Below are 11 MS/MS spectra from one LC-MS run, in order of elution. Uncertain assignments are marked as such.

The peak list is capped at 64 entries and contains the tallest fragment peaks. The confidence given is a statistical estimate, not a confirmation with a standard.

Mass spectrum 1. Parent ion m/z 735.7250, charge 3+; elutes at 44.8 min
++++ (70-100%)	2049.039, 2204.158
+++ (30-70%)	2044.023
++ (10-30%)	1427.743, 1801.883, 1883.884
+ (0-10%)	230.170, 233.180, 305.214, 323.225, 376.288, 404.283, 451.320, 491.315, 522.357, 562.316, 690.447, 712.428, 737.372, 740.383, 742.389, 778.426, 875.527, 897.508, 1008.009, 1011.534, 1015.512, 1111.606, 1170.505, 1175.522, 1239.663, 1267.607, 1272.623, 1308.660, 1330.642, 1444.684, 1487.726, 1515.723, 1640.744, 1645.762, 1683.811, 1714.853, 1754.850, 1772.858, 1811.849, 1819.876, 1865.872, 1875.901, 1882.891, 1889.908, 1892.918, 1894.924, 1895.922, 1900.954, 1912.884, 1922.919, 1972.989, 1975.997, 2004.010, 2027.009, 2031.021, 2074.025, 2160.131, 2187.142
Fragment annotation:
m/z 451.320: y1
m/z 522.357: y2
m/z 690.447: y4
m/z 875.527: y7
m/z 1111.606: y9
m/z 1239.663: y10
m/z 1427.743: y12
m/z 1714.853: y15
m/z 1801.883: y16
m/z 404.283: b1
m/z 491.315: b2
m/z 778.426: b5
m/z 1330.642: b10
m/z 1444.684: b12
m/z 1515.723: b13
m/z 1683.811: b15
m/z 1754.850: b16
m/z 376.288: a1
m/z 1487.726: a13
m/z 305.214: tag ion
Possible sequences: {"(tmtpro)-VSTADSTQVDGGAPAAK(tmtpro) with a sodium ion in place of a proton (+21.982 Da); the site is not settled": 0.90}

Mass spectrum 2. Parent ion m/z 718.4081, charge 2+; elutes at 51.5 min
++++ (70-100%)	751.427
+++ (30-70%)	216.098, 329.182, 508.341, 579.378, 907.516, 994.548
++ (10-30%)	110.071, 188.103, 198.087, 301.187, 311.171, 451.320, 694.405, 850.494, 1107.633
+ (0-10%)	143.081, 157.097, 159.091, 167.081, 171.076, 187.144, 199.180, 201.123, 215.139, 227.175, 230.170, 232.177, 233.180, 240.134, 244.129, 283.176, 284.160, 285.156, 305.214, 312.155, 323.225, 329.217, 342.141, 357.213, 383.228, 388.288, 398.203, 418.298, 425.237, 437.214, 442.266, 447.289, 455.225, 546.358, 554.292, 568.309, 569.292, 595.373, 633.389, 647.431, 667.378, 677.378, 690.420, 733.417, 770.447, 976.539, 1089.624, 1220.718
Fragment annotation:
m/z 451.320: y1
m/z 508.341: y2
m/z 579.378: y3
m/z 694.405: y4
m/z 751.427: y5
m/z 850.494: y6
m/z 907.516: y7
m/z 994.548: y8
m/z 1107.633: y9
m/z 1220.718: y10
m/z 216.098: b2
m/z 329.182: b3
m/z 442.266: b4
m/z 677.378: y4-NH3
m/z 733.417: y5-H2O
m/z 976.539: y8-H2O
m/z 1089.624: y9-H2O
m/z 198.087: b2-H2O
m/z 311.171: b3-H2O
m/z 312.155: b3-NH3
m/z 425.237: b4-NH3
m/z 568.309: b6-H2O
m/z 569.292: b6-NH3
m/z 667.378: b7-H2O
m/z 188.103: a2
m/z 301.187: a3
m/z 157.097: int(GV)
m/z 187.144: int(TL-CO)
m/z 199.180: int(LL-CO)
m/z 201.123: int(LS)
m/z 215.139: int(TL)
m/z 227.175: int(LL)
m/z 244.129: int(SGV)
m/z 357.213: int(LSGV)
m/z 305.214: tag ion
Possible sequences: {"NTLLSGVGDAGK(tmtpro)": 0.99}
Mods: a TMTpro tag on K12

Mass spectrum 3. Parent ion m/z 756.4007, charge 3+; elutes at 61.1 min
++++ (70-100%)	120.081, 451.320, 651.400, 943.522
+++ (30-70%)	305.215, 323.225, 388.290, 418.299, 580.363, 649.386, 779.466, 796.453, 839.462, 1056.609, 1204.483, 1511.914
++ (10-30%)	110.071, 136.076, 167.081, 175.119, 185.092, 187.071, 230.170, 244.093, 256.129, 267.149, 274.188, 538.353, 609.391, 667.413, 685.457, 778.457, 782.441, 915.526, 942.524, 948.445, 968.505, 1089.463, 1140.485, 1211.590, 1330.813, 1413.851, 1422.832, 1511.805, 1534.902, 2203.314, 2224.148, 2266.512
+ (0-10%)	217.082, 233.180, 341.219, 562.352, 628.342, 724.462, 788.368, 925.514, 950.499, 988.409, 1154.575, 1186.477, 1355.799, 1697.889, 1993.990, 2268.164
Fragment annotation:
m/z 451.320: y1
m/z 580.363: y2
m/z 651.400: y3
m/z 782.441: y4
m/z 839.462: y5
m/z 968.505: y6
m/z 1154.575: y8
m/z 1211.590: y9
m/z 649.386: b3
m/z 796.453: b4
m/z 943.522: b5
m/z 1056.609: b6
m/z 562.352: y2-H2O
m/z 950.499: y6-H2O
m/z 925.514: b5-H2O
m/z 915.526: a5
m/z 187.071: int(GE)
m/z 217.082: int(TD)
m/z 244.093: int(GGE)
m/z 120.081: imm. F
m/z 305.215: tag ion
Possible sequences: {"K(tmtpro)TDFFIGGEEGMAEK(tmtpro)": 0.98}
Mods: a TMTpro tag on K1 and a TMTpro tag on K15

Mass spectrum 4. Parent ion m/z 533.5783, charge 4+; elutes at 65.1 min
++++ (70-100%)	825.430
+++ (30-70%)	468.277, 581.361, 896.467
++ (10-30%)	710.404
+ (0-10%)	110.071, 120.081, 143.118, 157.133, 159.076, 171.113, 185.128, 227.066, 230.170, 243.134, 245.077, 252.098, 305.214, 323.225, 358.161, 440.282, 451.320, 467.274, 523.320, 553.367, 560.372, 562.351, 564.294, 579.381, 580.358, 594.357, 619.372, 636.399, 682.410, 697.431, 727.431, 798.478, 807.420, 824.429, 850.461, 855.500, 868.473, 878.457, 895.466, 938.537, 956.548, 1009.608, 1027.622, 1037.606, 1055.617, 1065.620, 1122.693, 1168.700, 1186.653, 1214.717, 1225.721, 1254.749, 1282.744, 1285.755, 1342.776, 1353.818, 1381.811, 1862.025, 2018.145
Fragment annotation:
m/z 451.320: y1
m/z 579.381: y2
m/z 636.399: y3
m/z 560.372: b3
m/z 697.431: b4
m/z 798.478: b5
m/z 855.500: b6
m/z 956.548: b7
m/z 1055.617: b8
m/z 1168.700: b9
m/z 1225.721: b10
m/z 1282.744: b11
m/z 1381.811: b12
m/z 562.351: y2-NH3
m/z 619.372: y3-NH3
m/z 938.537: b7-H2O
m/z 1037.606: b8-H2O
m/z 682.410: b12-H2O++
m/z 1027.622: a8
m/z 1254.749: a11
m/z 1353.818: a12
m/z 110.071: imm. H
m/z 305.214: tag ion
Possible sequences: {"(tmtpro)-VGVHTGTVLGGVLGQK(tmtpro) selected as M+1": 0.90}
Mods: a TMTpro tag on the N-terminus and a TMTpro tag on K16

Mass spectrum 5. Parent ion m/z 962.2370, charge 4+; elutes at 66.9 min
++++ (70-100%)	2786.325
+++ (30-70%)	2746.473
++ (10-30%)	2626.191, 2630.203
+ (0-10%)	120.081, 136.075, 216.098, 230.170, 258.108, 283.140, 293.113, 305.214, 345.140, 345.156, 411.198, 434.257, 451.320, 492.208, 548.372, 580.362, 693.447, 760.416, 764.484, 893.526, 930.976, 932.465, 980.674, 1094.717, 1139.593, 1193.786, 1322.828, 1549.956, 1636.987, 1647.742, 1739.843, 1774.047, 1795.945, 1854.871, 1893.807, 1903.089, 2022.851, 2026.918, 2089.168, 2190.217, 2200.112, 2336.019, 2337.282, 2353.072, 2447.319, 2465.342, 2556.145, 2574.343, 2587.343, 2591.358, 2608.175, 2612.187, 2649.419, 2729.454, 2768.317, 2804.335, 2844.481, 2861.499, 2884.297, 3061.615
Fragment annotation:
m/z 451.320: y1
m/z 548.372: y2
m/z 980.674: y3
m/z 1094.717: y4
m/z 1193.786: y5
m/z 1322.828: y6
m/z 1549.956: y8
m/z 1636.987: y9
m/z 1774.047: y10
m/z 1903.089: y11
m/z 2089.168: y12
m/z 2190.217: y13
m/z 2337.282: y14
m/z 2465.342: y15
m/z 492.208: b4
m/z 2447.319: y15-H2O
m/z 2729.454: y18-H2O
m/z 2844.481: y19-H2O
m/z 345.156: b3-H2O
m/z 283.140: int(PGQ)
m/z 345.140: int(SQE)
m/z 411.198: int(PGQQ)
m/z 120.081: imm. F
m/z 136.075: imm. Y
m/z 305.214: tag ion
Possible sequences: {"FSQEYESIDPGQQFTWEHSNLEVNK(tmtpro)PK(tmtpro)": 0.99}
Mods: a TMTpro tag on K25 and a TMTpro tag on K27

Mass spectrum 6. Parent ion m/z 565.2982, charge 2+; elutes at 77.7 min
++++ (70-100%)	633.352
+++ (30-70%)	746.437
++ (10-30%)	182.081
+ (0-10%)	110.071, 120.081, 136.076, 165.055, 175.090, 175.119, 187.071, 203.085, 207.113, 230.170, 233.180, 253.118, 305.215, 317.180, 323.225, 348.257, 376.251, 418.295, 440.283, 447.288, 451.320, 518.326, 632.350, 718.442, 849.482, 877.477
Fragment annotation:
m/z 182.081: y1
m/z 253.118: y2
m/z 376.251: b1
m/z 447.288: b2
m/z 518.326: b3
m/z 633.352: b4
m/z 746.437: b5
m/z 877.477: b6
m/z 348.257: a1
m/z 718.442: a5
m/z 849.482: a6
m/z 175.090: int(MA-CO)
m/z 187.071: int(AD)
m/z 203.085: int(MA)
m/z 136.076: imm. Y
m/z 305.215: tag ion
Possible sequences: {"(tmtpro)-AAADLMAY": 0.99}
Mods: a TMTpro tag on the N-terminus

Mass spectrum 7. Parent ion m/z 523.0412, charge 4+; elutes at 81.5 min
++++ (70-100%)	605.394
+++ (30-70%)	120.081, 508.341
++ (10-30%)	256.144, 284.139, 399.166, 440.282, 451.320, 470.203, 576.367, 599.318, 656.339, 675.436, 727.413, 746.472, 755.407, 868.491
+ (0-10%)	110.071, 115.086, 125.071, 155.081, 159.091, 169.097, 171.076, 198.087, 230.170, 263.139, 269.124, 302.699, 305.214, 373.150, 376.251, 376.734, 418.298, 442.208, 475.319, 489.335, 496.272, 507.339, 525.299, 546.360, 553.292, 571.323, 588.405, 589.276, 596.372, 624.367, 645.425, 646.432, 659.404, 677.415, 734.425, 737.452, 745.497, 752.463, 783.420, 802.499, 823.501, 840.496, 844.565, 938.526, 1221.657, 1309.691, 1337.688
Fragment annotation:
m/z 451.320: y1
m/z 508.341: y2
m/z 605.394: y3
m/z 752.463: y4
m/z 376.734: y4++
m/z 823.501: y5
m/z 938.526: y6
m/z 1221.657: y8
m/z 599.318: b2
m/z 656.339: b3
m/z 755.407: b4
m/z 868.491: b5
m/z 1337.688: b9
m/z 571.323: a2
m/z 727.413: a4
m/z 840.496: a5
m/z 1309.691: a9
m/z 155.081: int(PG)
m/z 256.144: int(PW-CO)
m/z 284.139: int(PW)
m/z 373.150: int(WN(deam)A)
m/z 399.166: int(PWN(deam))
m/z 470.203: int(PWN(deam)A)
m/z 120.081: imm. F
m/z 159.091: imm. W
m/z 305.214: tag ion
Possible sequences: {"(tmtpro)-MYGVLPWN(deam)AFPGK(tmtpro)": 0.98}
Mods: a TMTpro tag on the N-terminus, deamidation on N8 and a TMTpro tag on K13

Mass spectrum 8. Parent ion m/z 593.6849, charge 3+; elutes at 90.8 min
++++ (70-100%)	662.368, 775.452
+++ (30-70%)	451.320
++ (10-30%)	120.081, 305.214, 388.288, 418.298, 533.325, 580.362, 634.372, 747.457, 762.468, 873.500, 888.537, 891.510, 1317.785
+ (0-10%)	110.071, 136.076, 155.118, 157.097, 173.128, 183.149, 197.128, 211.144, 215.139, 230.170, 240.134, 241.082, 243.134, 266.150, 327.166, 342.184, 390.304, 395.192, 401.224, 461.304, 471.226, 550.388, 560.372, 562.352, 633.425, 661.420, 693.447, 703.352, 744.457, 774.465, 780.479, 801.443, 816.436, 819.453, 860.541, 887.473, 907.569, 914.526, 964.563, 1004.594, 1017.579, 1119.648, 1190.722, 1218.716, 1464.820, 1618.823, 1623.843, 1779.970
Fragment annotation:
m/z 451.320: y1
m/z 550.388: y2
m/z 633.425: y3
m/z 762.468: y4
m/z 891.510: y5
m/z 1004.594: y6
m/z 418.298: b1
m/z 533.325: b2
m/z 662.368: b3
m/z 775.452: b4
m/z 888.537: b5
m/z 1017.579: b6
m/z 744.457: y4-H2O
m/z 873.500: y5-H2O
m/z 390.304: a1
m/z 634.372: a3
m/z 747.457: a4
m/z 860.541: a5
m/z 215.139: int(EL-CO)
m/z 243.134: int(EL)
m/z 305.214: tag ion
Possible sequences: {"(tmtpro)-IDELIEET(-h2o)VK(tmtpro)": 0.85, "another sequence or form": 0.15}
Mods: a TMTpro tag on the N-terminus, dehydration on T8 and a TMTpro tag on K10

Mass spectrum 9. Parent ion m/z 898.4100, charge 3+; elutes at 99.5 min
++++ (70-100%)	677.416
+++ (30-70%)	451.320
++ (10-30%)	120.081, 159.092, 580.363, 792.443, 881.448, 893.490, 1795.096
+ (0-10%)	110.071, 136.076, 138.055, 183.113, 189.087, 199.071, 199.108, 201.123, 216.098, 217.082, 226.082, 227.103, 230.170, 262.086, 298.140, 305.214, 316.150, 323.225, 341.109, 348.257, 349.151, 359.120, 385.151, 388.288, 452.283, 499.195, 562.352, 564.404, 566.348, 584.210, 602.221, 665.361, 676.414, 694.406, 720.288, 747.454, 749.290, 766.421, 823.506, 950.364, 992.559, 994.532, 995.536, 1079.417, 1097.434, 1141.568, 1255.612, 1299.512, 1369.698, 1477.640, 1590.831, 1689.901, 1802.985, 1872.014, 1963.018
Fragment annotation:
m/z 451.320: y1
m/z 580.363: y2
m/z 677.416: y3
m/z 792.443: y4
m/z 893.490: y5
m/z 992.559: y6
m/z 359.120: b3
m/z 602.221: b5
m/z 749.290: b6
m/z 950.364: b8
m/z 1097.434: b9
m/z 1299.512: b11
m/z 562.352: y2-H2O
m/z 226.082: b2-H2O
m/z 341.109: b3-H2O
m/z 584.210: b5-H2O
m/z 1079.417: b9-H2O
m/z 216.098: a2
m/z 183.113: int(VT-H2O)
m/z 189.087: int(SE-CO)
m/z 199.071: int(SE-H2O)
m/z 199.108: int(PE-CO)
m/z 201.123: int(VT)
m/z 217.082: int(SE)
m/z 227.103: int(PE)
m/z 298.140: int(SEV-H2O)
m/z 316.150: int(SEV)
m/z 349.151: int(FSN)
m/z 120.081: imm. F
m/z 159.092: imm. W
m/z 305.214: tag ion
Possible sequences: {"ENDWGFSNFMAWSEVTDPEK(tmtpro)": 0.99}
Mods: a TMTpro tag on K20

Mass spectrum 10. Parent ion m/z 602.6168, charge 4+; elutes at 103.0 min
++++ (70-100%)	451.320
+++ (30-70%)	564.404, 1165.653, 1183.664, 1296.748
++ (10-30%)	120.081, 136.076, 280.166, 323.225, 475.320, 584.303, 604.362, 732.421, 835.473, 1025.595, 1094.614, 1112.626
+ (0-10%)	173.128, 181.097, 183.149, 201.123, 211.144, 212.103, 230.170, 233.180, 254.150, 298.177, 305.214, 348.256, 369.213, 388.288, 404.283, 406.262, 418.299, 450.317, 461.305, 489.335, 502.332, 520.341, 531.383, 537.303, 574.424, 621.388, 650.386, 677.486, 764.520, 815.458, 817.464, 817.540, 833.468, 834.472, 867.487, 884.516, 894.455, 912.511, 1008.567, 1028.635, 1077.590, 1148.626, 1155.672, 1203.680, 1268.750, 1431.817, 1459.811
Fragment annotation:
m/z 451.320: y1
m/z 564.404: y2
m/z 677.486: y3
m/z 764.520: y4
m/z 404.283: b1
m/z 475.320: b2
m/z 604.362: b3
m/z 732.421: b4
m/z 815.458: b5
m/z 912.511: b6
m/z 1025.595: b7
m/z 1112.626: b8
m/z 1183.664: b9
m/z 1296.748: b10
m/z 1459.811: b11
m/z 817.540: y5-H2O
m/z 1008.567: b7-NH3
m/z 1094.614: b8-H2O
m/z 1165.653: b9-H2O
m/z 884.516: a6
m/z 1155.672: a9
m/z 1268.750: a10
m/z 1431.817: a11
m/z 173.128: int(LS-CO)
m/z 181.097: int(T(-h2o)P)
m/z 183.149: int(PL-CO)
m/z 201.123: int(LS)
m/z 211.144: int(PL)
m/z 212.103: int(QT(-h2o))
m/z 280.166: int(PLS-H2O)
m/z 298.177: int(PLS)
m/z 369.213: int(PLSA)
m/z 136.076: imm. Y
m/z 305.214: tag ion
Possible sequences: {"(tmtpro)-VAEQT(-h2o)PLSALYLASLIK(tmtpro)": 0.30, "(tmtpro)-VAEQTPLS(-h2o)ALYLASLIK(tmtpro)": 0.20, "another sequence or form": 0.50}
These differ only in where the modification sits.

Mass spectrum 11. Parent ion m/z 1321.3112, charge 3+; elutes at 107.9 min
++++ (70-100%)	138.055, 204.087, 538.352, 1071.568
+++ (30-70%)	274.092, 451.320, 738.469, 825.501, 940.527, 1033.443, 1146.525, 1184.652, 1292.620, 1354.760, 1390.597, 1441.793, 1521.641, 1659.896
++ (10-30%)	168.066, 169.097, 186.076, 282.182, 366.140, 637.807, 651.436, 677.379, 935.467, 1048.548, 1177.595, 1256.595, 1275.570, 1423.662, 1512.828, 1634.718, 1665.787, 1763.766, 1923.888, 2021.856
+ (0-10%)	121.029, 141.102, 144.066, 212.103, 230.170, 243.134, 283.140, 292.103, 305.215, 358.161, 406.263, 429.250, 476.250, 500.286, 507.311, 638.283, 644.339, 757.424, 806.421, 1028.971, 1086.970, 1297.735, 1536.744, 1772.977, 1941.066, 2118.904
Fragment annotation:
m/z 451.320: y1
m/z 538.352: y2
m/z 651.436: y3
m/z 738.469: y4
m/z 825.501: y5
m/z 940.527: y6
m/z 1071.568: y7
m/z 1184.652: y8
m/z 1297.735: y9
m/z 1354.760: y10
m/z 1441.793: y11
m/z 1512.828: y12
m/z 1659.896: y13
m/z 1772.977: y14
m/z 1941.066: y16
m/z 406.263: b1
m/z 507.311: b2
m/z 1033.443: b6
m/z 1146.525: b7
m/z 1275.570: b8
m/z 1390.597: b9
m/z 1521.641: b10
m/z 1634.718: b11
m/z 1763.766: b12
m/z 2021.856: b15
m/z 2118.904: b16
m/z 677.379: b4-H3PO4
m/z 806.421: b5-H3PO4
m/z 935.467: b6-H3PO4
m/z 1048.548: b7-H3PO4
m/z 1177.595: b8-H3PO4
m/z 1292.620: b9-H3PO4
m/z 1423.662: b10-H3PO4
m/z 1536.744: b11-H3PO4
m/z 1665.787: b12-H3PO4
m/z 1923.888: b15-H3PO4
m/z 141.102: int(PA-CO)
m/z 169.097: int(PA)
m/z 212.103: int(NP)
m/z 243.134: int(EL)
m/z 282.182: int(PAI)
m/z 283.140: int(NPA)
m/z 358.161: int(LED)
m/z 429.250: int(PAIF)
m/z 500.286: int(PAIFA)
m/z 305.215: tag ion
Possible sequences: {"(tmtpro)-TTTS(ph)EELEDMLESGNPAIFASGIIMDSSISK(tmtpro)": 0.70, "(tmtpro)-TTT(ph)SEELEDMLESGNPAIFASGIIMDSSISK(tmtpro)": 0.25}
These differ only in where the modification sits.

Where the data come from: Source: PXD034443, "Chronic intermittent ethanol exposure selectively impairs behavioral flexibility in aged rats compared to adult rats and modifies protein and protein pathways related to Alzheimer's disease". Sample: Rattus norvegicus. The sample: material: hippocampus; time: young adult (8 weeks old at start); tmt mix: ethanol gavage and water gavage rats; fraction: 20. Proteolysis was carried out with trypsin. MS instrument: Q Exactive HF.